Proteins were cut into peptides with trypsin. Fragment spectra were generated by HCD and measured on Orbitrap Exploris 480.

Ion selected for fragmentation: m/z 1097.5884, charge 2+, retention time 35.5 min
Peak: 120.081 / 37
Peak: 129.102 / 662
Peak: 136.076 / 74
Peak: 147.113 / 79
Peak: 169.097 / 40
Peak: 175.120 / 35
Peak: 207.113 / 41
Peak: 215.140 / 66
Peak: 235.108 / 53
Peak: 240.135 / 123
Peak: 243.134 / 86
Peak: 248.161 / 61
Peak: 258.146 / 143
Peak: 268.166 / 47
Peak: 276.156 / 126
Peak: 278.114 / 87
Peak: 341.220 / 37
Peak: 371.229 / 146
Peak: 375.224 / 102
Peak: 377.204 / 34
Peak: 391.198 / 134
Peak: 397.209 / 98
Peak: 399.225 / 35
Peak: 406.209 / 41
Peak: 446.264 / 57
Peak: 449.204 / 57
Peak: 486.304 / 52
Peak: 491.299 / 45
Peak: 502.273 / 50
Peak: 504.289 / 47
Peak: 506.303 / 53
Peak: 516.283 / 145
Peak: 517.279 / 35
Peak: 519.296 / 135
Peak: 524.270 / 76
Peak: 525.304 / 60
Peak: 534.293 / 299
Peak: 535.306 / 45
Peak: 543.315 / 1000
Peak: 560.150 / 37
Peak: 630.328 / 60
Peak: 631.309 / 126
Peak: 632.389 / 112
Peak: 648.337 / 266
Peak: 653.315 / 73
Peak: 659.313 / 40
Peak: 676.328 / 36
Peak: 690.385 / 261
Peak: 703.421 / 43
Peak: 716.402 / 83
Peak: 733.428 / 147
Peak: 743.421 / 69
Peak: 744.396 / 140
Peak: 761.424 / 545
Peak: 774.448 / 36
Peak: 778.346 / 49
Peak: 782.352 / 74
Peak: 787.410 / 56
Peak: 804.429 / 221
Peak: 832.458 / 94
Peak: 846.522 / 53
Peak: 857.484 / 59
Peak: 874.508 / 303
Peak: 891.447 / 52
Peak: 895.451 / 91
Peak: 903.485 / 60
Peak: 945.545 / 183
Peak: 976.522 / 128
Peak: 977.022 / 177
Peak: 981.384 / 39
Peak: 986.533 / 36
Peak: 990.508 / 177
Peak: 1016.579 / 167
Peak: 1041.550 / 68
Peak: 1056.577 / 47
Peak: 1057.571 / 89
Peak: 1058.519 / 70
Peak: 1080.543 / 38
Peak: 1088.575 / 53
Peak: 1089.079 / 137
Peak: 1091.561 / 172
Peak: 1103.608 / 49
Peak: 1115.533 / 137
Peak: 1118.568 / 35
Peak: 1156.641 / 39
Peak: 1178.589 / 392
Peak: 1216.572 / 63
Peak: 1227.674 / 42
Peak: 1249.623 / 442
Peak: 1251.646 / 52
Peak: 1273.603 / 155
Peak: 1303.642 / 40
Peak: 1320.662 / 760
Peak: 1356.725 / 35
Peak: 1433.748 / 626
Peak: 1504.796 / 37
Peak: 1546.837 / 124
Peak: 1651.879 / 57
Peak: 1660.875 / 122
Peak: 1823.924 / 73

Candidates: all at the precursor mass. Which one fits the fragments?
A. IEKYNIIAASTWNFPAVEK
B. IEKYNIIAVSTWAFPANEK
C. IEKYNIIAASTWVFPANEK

A - IEKYNIIAASTWNFPAVEK. b and y ions matched to peaks: 27 for A, 16 for B and 22 for C.

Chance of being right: 99%
Marked peaks: y1 (147.113) | y2 (276.156) | y3 (375.224) | y4 (446.264) | y5 (543.315) | y6 (690.385) | y7 (804.429) | y8 (990.508) | y9 (1091.561) | y10 (1178.589) | y11 (1249.623) | y12 (1320.662) | y13 (1433.748) | y14 (1546.837) | y15 (1660.875) | y16 (1823.924) | y17(2+) (976.522) | b2 (243.134) | b3 (371.229) | b4 (534.293) | b5 (648.337) | b6 (761.424) | b7 (874.508) | b8 (945.545) | b9 (1016.579) | b10 (1103.608) | b13 (1504.796) | y1-H2O (129.102) | y2-H2O (258.146) | y5-H2O (525.304) | y12-NH3 (1303.642) | b4-H2O (516.283) | b5-H2O (630.328) | b5-NH3 (631.309) | b6-NH3 (744.396) | b7-NH3 (857.484) | a2 (215.140) | a4 (506.303) | a6 (733.428) | precursor-H2O(2+) (1088.575) | precursor-NH3(2+) (1089.079) | int PA (169.097) | int PAV (268.166) | int YN (278.114) | int NII (341.220) | int YNI (391.198) | int PAVE (397.209) | int KYN (406.209) | int KYNI (519.296) | imm. F (120.081) | imm. Y (136.076) | y17(2+) iso1 (977.022)